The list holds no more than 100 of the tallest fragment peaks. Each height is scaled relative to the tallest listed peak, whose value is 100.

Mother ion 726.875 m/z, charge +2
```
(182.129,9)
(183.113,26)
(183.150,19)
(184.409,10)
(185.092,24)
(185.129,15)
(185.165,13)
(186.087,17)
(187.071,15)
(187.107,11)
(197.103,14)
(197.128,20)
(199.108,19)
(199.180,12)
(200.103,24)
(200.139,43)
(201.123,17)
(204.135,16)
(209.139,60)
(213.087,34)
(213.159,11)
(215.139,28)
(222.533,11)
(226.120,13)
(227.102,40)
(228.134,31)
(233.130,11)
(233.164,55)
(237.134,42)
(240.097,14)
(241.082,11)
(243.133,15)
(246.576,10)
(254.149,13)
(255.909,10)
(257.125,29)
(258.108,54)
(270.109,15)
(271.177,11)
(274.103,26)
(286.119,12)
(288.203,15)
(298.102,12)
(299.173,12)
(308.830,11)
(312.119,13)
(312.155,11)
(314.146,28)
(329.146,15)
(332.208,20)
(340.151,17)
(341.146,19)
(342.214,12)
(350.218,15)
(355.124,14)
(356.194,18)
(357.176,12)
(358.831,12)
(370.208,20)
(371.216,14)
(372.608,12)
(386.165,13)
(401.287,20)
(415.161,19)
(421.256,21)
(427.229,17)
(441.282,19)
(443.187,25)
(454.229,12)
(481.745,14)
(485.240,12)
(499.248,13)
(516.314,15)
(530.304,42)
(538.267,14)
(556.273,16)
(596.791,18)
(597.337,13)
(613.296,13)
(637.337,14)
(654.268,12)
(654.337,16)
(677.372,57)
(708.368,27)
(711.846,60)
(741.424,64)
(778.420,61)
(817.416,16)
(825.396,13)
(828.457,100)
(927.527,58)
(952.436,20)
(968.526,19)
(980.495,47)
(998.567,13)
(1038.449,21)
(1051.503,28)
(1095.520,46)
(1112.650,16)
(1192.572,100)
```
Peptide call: AQEGVGEVLFFTR (very likely, 85%)
PTMs: none
Theoretical neutral mass: 1451.7409 Da
Cleavages seen: 4 of 12
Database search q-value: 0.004
Species: Chlorobaculum tepidum
Neutral mass: 1451.735 Da
Assignments: 200.103 b2, 312.119 b3-NH3, 329.146 b3, 386.165 b4, 485.240 b5, 654.268 b7-NH3, 968.526 y8
Likely interfering peptide: HVLATEGDEVKAGDPLTDGAVSPQDILR (4+), giving 237.134 b2, 288.203 y2, 350.218 b3, 401.287 y3, 421.256 b4, 516.314 y4, 708.368 b7, 741.424 y6, 828.457 y7, 927.527 y8, 952.436 b9, 998.567 y9, 1051.503 b10

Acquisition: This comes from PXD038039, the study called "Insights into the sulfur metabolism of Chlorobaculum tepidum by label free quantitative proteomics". The sample originates from Chlorobaculum tepidum TLS. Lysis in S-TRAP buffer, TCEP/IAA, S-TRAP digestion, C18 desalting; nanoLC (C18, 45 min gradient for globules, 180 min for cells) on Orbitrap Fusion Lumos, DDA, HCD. Recorded for this sample: material: whole cell lysate; time: 20 hours post incubation. Digestion enzyme: trypsin. Fragmentation was done with HCD.